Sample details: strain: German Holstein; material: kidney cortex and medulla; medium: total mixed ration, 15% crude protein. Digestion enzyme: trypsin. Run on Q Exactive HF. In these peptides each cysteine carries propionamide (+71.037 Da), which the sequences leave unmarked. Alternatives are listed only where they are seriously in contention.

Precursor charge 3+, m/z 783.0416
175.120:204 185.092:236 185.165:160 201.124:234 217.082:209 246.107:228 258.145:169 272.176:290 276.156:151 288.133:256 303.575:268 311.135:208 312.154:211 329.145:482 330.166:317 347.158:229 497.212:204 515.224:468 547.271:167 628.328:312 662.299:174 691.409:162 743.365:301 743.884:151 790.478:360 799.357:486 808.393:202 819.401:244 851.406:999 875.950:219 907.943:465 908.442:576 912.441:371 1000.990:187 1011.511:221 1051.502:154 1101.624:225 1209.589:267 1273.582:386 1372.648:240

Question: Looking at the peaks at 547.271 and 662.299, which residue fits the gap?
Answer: The separation is 115.028, consistent with aspartate (D) at residue mass 115.027.

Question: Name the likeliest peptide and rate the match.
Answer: SGTTWISEIVDM(ox)VLHDGDVEK
ID confidence: 99%
Next best: n/a

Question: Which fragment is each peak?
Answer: y15²⁺ 851.406, y16²⁺ iso1 908.442, y7 799.357, b4-H2O 329.145, b5-H2O 515.224, y16²⁺ 907.943, y11 1273.582, y8 912.441, int. ISE 330.166, y13²⁺ 743.365, int. TW 288.133, y15-CH4SO²⁺ 819.401, y12 1372.648, int. IS 201.124, b4 347.158, b3 246.107, y9 1011.511, y16-CH4SO²⁺ 875.950, int. ISE-H2O 312.154, int. SE 217.082, y17²⁺ 1000.990, y6 662.299, y2-H2O 258.145, y5 547.271, y18²⁺ 1051.502, y2 276.156